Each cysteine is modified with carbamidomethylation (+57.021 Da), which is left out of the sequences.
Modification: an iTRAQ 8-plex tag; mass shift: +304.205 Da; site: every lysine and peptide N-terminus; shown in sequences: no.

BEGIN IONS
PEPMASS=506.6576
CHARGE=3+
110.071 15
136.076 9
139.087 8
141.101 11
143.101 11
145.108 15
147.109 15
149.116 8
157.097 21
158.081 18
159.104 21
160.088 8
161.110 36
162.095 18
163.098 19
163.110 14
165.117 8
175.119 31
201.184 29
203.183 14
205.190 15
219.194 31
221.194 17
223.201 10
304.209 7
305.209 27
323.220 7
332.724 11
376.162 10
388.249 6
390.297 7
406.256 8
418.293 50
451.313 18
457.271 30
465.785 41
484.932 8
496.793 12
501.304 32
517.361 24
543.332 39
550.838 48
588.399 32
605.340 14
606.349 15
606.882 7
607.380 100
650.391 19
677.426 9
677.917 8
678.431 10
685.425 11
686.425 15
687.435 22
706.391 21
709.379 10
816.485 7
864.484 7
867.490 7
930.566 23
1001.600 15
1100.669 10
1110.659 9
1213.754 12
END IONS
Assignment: IVAPPERK, very high
Modified residues: only the fixed ones; Formula: C55[13C]14H120N18[15N]2O17; Bond coverage: 5 of 7; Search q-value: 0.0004; Neutral mass: 1516.951 Da
Explained peaks: 418.293 b1+, 550.838 y7++, 465.785 y5++, 588.399 b3+, 501.304 y6++, 457.271 y5-NH3++, 305.209 whole tag, 517.361 b2+, 930.566 y5+, 451.313 y1+, 1001.600 y6+, 1100.669 y7+, 816.485 y4-NH3+, 304.209 y2++, 390.297 a1+

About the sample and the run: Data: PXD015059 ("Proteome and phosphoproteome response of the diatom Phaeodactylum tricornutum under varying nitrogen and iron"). Taxonomy: Phaeodactylum tricornutum. The sample: material: cells. Digestion enzyme: trypsin. MS/MS acquired on LTQ Orbitrap Velos.